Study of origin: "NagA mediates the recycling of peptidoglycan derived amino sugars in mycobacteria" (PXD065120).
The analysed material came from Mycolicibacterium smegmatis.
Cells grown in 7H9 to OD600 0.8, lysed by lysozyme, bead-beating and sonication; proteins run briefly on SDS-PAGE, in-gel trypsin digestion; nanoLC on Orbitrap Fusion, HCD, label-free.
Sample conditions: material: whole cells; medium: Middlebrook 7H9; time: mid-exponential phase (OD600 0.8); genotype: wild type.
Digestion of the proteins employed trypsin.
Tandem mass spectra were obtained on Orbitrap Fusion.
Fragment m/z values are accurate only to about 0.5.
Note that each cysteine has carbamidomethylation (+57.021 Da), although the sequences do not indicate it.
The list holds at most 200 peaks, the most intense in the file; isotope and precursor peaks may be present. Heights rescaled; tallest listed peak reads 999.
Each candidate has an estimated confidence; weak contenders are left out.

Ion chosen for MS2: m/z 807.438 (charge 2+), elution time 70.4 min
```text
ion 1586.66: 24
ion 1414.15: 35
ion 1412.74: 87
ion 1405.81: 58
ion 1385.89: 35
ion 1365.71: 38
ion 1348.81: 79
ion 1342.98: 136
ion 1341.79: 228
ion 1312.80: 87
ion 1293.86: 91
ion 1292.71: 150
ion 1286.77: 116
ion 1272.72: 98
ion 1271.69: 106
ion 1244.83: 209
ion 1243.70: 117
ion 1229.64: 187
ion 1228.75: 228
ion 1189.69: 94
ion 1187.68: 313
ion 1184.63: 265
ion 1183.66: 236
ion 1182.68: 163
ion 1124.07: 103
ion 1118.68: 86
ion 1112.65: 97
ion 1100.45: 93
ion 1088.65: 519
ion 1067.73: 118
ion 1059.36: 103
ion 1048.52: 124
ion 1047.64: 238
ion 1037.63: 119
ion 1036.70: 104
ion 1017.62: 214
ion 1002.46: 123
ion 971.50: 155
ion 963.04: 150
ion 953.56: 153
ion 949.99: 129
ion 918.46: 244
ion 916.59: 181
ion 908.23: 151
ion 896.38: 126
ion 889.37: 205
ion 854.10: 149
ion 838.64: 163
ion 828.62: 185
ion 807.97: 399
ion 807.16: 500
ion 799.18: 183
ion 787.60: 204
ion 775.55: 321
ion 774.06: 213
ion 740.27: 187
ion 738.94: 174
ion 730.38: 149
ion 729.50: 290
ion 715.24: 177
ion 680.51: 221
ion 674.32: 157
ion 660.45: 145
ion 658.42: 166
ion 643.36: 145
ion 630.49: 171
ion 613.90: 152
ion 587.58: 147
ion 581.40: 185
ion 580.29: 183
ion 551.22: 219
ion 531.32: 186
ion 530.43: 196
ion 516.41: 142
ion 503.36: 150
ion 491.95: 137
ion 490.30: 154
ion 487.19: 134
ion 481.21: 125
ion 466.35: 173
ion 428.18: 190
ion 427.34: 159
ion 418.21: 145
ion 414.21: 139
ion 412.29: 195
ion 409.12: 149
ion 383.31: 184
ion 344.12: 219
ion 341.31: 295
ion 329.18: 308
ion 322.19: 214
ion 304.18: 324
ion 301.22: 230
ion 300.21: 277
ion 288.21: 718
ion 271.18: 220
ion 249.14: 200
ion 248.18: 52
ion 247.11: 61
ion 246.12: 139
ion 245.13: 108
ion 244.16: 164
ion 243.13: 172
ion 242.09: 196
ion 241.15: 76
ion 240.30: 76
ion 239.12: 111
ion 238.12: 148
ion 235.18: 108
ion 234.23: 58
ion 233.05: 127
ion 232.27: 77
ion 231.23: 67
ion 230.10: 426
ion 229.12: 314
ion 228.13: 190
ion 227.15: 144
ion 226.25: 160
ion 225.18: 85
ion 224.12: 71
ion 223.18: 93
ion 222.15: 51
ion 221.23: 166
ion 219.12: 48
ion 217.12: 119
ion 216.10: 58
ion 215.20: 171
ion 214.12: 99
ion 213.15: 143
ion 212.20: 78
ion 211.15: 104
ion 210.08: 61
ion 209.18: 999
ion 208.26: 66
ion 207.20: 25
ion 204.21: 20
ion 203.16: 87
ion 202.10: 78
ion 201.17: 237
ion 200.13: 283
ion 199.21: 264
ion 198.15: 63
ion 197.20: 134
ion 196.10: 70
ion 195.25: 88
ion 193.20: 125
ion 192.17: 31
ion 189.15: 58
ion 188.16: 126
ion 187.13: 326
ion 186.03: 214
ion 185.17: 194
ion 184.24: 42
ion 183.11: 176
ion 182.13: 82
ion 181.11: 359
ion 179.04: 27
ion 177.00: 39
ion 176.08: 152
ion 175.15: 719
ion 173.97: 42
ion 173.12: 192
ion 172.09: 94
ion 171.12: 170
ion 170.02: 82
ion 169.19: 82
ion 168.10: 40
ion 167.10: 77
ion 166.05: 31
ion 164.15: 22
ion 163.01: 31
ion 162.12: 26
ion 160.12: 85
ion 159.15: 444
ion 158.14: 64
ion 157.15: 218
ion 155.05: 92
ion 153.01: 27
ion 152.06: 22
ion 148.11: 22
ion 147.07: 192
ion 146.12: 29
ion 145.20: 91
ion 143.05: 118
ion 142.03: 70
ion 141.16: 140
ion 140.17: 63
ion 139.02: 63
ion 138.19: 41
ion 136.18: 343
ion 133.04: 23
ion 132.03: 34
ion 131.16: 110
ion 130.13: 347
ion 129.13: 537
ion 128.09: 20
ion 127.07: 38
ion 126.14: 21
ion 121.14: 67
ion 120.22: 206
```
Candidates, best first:
1. HAISGLTASM[Oxidation]LLDLR	99%
PTMs: oxidation on M10; Formula: C69H120N20O22S; Species: Mycolicibacterium smegmatis; Observed mass: 1612.861 Da
Ion assignments:
175.15 → y1
288.21 → y2
516.41 → y4
1292.71 → y12
1405.81 → y13
209.18 → b2
322.19 → b3
409.12 → b4
466.35 → b5
680.51 → b7
157.15 → y1-H2O
304.18 → b3-H2O
181.11 → a2
1293.86 → y12 isotope